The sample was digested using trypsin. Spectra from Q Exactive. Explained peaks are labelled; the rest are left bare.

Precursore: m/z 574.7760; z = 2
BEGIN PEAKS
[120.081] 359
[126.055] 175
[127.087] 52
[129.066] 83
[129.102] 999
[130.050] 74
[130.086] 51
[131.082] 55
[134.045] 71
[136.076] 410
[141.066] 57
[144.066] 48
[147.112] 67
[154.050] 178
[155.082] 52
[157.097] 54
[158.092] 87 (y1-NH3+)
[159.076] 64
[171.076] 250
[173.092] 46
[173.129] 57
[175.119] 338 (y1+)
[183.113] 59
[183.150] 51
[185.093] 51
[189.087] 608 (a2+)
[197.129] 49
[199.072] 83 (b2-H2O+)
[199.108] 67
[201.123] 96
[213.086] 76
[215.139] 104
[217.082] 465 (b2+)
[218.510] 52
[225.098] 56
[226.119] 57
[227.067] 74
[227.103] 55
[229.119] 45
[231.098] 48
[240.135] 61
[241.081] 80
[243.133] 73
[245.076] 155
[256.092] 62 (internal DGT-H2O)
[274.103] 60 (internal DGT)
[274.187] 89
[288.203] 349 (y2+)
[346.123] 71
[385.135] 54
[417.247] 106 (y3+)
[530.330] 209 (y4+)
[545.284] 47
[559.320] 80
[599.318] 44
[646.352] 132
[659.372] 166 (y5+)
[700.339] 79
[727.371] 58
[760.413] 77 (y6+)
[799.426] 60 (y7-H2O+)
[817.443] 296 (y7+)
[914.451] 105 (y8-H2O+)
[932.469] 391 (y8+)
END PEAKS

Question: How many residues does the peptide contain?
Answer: Peptide length = 10 residues.

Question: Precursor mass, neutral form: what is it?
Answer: The calculation (m/z − 1.00728) × 2 returns 1147.537 Da.

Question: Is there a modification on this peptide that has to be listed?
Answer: The answer is no.

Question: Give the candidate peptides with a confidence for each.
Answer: SEDGTEIEIR
Assignment confidence: 99%